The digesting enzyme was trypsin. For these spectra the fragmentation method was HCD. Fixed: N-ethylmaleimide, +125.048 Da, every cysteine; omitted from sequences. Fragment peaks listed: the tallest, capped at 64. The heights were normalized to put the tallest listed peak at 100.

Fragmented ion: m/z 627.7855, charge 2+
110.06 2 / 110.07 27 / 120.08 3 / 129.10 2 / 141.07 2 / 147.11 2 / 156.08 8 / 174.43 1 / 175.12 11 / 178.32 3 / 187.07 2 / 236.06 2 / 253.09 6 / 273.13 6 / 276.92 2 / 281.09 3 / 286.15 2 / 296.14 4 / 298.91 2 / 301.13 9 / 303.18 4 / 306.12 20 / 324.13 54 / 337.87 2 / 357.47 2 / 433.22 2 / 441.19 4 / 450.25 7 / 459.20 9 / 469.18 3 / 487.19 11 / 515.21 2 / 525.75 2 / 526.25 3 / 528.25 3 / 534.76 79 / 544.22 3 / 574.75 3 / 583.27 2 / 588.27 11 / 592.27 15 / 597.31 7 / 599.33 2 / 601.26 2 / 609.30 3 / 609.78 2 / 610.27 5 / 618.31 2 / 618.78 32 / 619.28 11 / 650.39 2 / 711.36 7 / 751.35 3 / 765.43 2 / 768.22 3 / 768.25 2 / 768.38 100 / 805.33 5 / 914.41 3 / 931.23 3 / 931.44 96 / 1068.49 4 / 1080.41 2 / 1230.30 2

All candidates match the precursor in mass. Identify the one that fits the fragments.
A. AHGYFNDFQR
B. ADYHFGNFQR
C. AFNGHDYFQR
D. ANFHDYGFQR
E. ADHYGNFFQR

Pick E, ADHYGNFFQR.

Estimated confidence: 99%
What each peak is: 110.07 imm H; 120.08 imm F; 175.12 y1; 187.07 b2; 253.09 internal-DH; 273.13 internal-HY-CO; 286.15 y2-NH3; 296.14 a3; 301.13 internal-HY; 303.18 y2; 306.12 b3-H2O; 324.13 b3; 433.22 y3-NH3; 450.25 y3; 459.20 a4; 469.18 b4-H2O; 487.19 b4; 534.76 y8²⁺; 544.22 b5; 583.27 y9-H2O²⁺; 592.27 y9²⁺; 597.31 y4; 618.78 parent-H2O²⁺; 619.28 parent-NH3²⁺; 711.36 y5; 751.35 y6-NH3; 768.38 y6; 805.33 b7; 914.41 y7-NH3; 931.44 y7; 1068.49 y8